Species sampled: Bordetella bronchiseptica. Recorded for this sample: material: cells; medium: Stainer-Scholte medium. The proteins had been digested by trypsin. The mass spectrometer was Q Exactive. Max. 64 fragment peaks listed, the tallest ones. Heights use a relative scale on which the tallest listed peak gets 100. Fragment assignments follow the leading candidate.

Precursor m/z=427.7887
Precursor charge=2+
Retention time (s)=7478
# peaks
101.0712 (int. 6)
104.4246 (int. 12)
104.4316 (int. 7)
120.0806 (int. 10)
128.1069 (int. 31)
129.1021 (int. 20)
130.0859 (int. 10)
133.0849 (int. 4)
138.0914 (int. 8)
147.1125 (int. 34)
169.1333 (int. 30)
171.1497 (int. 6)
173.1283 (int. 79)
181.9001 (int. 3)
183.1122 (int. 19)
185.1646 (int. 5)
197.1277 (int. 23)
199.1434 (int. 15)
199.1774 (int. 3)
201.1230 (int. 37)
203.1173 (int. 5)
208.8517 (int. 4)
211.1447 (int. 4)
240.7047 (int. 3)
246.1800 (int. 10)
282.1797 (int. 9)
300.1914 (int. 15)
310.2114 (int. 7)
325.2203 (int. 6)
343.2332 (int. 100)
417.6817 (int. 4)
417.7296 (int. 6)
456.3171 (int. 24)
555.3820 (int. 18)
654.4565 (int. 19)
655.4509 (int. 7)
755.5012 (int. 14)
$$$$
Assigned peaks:
147.11 y(1)
246.18 y(2)
343.23 y(3)
456.32 y(4)
555.38 y(5)
654.46 y(6)
755.50 y(7)
201.12 b(2)
300.19 b(3)
129.10 y(1)-H2O
130.09 y(1)-NH3
325.22 y(3)-H2O
183.11 b(2)-H2O
282.18 b(3)-H2O
173.13 a(2)
169.13 int. PV-CO
171.15 int. VV-CO
197.13 int. PV
199.14 int. VV
211.14 int. LP
310.21 int. VLP
Assignment: VTVVLPVK (99%)
Modifications: none
Calculated monoisotopic mass: 853.5637 Da
Precursor error: -1.0 ppm
Cleavages seen: 7 of 7
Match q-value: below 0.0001
Source protein: DNA gyrase subunit A (gyrA, A0ABR4RD27)
Residues: 642-649
Protein's organism: Bordetella bronchiseptica
Precursor neutral mass: 853.563 Da